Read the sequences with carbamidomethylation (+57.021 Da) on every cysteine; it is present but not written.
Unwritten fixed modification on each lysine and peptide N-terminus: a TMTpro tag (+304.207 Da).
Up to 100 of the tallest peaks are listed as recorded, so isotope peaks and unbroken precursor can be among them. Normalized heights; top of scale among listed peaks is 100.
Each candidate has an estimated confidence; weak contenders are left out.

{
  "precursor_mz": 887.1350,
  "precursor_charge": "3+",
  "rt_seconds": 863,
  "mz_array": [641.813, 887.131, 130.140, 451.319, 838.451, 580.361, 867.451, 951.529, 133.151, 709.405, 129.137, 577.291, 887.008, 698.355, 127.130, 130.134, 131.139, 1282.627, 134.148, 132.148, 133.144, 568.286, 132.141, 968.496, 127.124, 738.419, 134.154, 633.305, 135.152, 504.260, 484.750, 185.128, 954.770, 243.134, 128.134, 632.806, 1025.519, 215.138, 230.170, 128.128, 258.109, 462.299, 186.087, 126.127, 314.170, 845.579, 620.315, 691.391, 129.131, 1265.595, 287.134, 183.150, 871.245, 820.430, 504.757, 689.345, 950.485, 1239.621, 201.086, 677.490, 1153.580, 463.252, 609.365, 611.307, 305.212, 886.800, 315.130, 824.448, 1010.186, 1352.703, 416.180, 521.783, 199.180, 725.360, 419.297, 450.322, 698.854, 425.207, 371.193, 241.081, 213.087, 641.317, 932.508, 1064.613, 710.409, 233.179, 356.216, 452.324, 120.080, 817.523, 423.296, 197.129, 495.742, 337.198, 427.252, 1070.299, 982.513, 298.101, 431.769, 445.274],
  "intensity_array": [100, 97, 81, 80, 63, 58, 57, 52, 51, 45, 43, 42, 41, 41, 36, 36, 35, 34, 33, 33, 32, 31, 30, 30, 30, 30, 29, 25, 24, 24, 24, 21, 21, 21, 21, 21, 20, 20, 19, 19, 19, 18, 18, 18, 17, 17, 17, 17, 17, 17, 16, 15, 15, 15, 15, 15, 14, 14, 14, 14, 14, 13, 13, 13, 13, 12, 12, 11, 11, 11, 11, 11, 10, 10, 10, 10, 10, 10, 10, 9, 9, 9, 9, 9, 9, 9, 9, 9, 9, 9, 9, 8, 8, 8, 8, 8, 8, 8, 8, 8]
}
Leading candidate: R[Deamidated]FEETGQELAELLEEEK (prob. 0.90)
Mods: citrullination on R1 | Theoretical neutral mass: 2658.3885 Da | Error: -2.0 ppm | Bond coverage: 15 of 16 | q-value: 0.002 | Protein's organism: Homo sapiens | Precursor neutral mass: 2658.383 Da | Residues whose order the peaks leave open: A10-E11
Marked peaks:
mz,ion
451.319,y1+
580.361,y2+
709.405,y3+
838.451,y4+
951.529,y5+
1064.613,y6+
462.299,b1+
609.365,b2+
738.419,b3+
867.451,b4+
968.496,b5+
484.750,b5++
1025.519,b6+
1153.580,b7+
577.291,b7++
1282.627,b8+
641.813,b8++
698.355,b9++
691.391,y3-H2O+
820.430,y4-H2O+
950.485,b5-H2O+
504.260,b6-H2O++
568.286,b7-H2O++
1265.595,b8-NH3+
632.806,b8-H2O++
633.305,b8-NH3++
689.345,b9-H2O++
725.360,b10-NH3++
887.131,parent+++
185.128,int(LA)
186.087,int(GQ)
201.086,int(AE)
215.138,int(EL-CO)
243.134,int(EL)
258.109,int(QE)
287.134,int(TGQ)
314.170,int(ELA)
315.130,int(GQE)
356.216,int(ELL)
371.193,int(QEL)
416.180,int(ETGQ)
427.252,int(LAEL)
120.080,F immonium
305.212,cleaved tag
126.127,reporter
127.124,reporter
127.130,reporter
128.128,reporter
128.134,reporter
129.131,reporter
129.137,reporter
130.134,reporter
130.140,reporter
131.139,reporter
132.141,reporter
132.148,reporter
133.144,reporter
133.151,reporter
134.148,reporter
134.154,reporter
135.152,reporter
452.324,y1+ iso1
698.854,b9++ iso1
710.409,y3+ iso1

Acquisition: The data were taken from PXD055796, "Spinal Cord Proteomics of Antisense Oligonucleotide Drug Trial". Sample organism: Homo sapiens. Experimental condition: run type: fraction series; material: spinal cord tissue; extract: high-pH reversed-phase peptide fraction; fraction: 43. Digestion of the proteins employed trypsin. Tandem mass spectra were obtained on Orbitrap Astral by means of HCD fragmentation.